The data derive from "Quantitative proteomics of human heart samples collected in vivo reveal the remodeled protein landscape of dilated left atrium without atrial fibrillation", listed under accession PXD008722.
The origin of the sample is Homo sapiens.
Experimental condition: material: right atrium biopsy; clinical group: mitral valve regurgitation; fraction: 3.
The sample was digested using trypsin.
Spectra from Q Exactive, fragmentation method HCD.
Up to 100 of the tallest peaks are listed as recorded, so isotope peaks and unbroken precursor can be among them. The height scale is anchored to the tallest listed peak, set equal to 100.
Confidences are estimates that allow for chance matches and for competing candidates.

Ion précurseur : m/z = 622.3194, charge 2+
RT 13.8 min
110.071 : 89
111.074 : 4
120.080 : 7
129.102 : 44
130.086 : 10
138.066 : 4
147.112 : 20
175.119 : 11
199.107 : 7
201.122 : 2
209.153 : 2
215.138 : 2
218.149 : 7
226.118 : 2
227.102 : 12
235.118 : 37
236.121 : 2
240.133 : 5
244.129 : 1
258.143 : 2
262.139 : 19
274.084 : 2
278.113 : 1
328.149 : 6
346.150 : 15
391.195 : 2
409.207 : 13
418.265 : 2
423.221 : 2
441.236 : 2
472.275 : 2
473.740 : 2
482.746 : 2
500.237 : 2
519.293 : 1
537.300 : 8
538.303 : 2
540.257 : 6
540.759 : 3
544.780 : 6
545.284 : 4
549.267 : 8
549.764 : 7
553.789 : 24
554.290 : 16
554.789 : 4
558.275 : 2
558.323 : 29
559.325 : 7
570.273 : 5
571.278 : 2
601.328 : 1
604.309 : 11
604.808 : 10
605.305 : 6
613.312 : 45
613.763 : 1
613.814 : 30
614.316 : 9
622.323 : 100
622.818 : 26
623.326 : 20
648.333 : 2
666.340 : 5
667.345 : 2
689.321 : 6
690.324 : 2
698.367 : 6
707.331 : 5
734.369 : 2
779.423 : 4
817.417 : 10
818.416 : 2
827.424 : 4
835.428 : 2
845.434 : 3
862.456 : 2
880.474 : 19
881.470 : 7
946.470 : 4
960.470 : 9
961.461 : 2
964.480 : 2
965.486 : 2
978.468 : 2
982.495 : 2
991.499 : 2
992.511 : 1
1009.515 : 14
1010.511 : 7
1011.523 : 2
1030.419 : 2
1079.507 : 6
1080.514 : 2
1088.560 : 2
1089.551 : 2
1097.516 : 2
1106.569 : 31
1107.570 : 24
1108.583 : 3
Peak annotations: y1 +K 147.112 | y2 +D 262.139 | y3 +F 409.207 | y4 +K 537.300 | y5 +E 666.340 | y6 +L 779.423 | y7 +T 880.474 | y8 +E 1009.515 | y9 +P 1106.569 | y9(2+) 553.789 | b2 +HP 235.118 | b6 707.331 | b7 +K 835.428 | b8 +F 982.495 | b9 +D 1097.516 | b9(2+) 549.267 | y1-H2O 129.102 | y1-NH3 130.086 | y2-H2O 244.129 | y3-H2O 391.195 | y4-H2O 519.293 | y5-H2O 648.333 | y7-H2O 862.456 | y8-H2O 991.499 | y9-H2O 1088.560 | y9-H2O(2+) 544.780 | b3-H2O 346.150 | b6-H2O 689.321 | b7-H2O 817.417 | b8-H2O 964.480 | b8-H2O(2+) 482.746 | b9-H2O 1079.507 | b9-H2O(2+) 540.257 | precursor-H2O(2+) 613.312 | PE-CO internal 199.107 | TL internal 215.138 | PE internal 227.102 | EK-H2O internal 240.133 | EK internal 258.143 | PET internal 328.149 | PETL internal 441.236 | TLEK internal 472.275 | PETLE internal 570.273 | PETLEK internal 698.367 | H immonium 110.071 | F immonium 120.080 | H immonium+i 111.074 | b2+i 236.121 | y4+i 538.303 | b9-H2O(2+)+i 540.759 | y9-H2O(2+)+i 545.284 | b9(2+)+i 549.764 | y9(2+)+i 554.290 | y9(2+)+2i 554.789 | PETLE internal+i 571.278 | precursor-H2O(2+)+i 613.814 | precursor-H2O(2+)+2i 614.316 | y5+i 667.345 | b6-H2O+i 690.324 | b7-H2O+i 818.416 | y7+i 881.470 | b8-H2O+i 965.486 | y8+i 1010.511 | y8+2i 1011.523 | b9-H2O+i 1080.514 | y9+i 1107.570 | y9+2i 1108.583
Sequence: HPETLEKFDK
Confidence: very strong, 99%
Mods: none | Chemical formula: C56H86N14O18 | Calculated mass: 1242.6245 Da | Mass error: -0.2 ppm | Residues the ladder does not order: none